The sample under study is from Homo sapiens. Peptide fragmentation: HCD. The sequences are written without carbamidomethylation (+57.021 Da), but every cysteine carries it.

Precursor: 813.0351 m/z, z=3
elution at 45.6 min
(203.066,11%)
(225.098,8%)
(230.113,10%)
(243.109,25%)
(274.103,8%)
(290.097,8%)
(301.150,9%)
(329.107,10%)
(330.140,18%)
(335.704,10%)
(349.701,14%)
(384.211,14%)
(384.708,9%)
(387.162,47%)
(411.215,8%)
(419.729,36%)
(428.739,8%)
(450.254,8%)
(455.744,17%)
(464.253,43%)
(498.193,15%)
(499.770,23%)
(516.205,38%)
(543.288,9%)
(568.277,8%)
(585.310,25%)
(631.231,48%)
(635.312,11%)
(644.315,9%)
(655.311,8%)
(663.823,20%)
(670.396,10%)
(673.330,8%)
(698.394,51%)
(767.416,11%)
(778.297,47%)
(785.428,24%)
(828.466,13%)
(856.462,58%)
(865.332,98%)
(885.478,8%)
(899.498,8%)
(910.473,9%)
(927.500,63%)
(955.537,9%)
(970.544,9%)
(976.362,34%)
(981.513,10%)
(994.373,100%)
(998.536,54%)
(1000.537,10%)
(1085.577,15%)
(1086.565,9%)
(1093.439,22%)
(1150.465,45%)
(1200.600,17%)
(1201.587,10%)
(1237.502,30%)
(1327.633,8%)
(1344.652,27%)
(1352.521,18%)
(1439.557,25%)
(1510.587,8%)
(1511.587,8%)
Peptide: [Carbamyl]-RQEKISAAASDSGVESFDEGSSH - highly likely; RQEK[Carbamyl]ISAAASDSGVESFDEGSSH - less likely
Same sequence; the site is what is uncertain.
Elemental formula: C98H153N31O42; Theoretical neutral mass: 2436.0789 Da; Bonds covered: 18 of 22; Neutral mass: 2436.083 Da
Annotation for the leading candidate:
994.373	y9
865.332	y8
927.500	b8
856.462	b7
998.536	b9
698.394	b5
631.231	y6
387.162	y4
778.297	y7
1150.465	y11
464.253	b8^2+
516.205	y5
419.729	b7-H2O^2+
976.362	y9-H2O
1237.502	y12
1344.652	b13
585.310	b4
243.109	y2
1439.557	y14
785.428	b6
499.770	b9^2+
1093.439	y10
663.823	b13-H2O^2+
1352.521	y13
330.140	y3
455.744	b8-NH3^2+
1200.600	b11
498.193	y5-H2O
1085.577	b10
384.211	b6-H2O^2+
349.701	b5^2+
828.466	a7
203.066	int SD
767.416	b6-H2O
635.312	b12-H2O^2+
670.396	a5
981.513	b9-NH3
230.113	int SAA
301.150	int SAAA
970.544	a9
384.708	b6-NH3^2+
644.315	b12^2+
543.288	b10^2+
910.473	b8-NH3
1511.587	y15 isotope
290.097	int SDS
225.098	y2-H2O
428.739	b7^2+
274.103	int ASD
1327.633	b13-NH3
1510.587	y15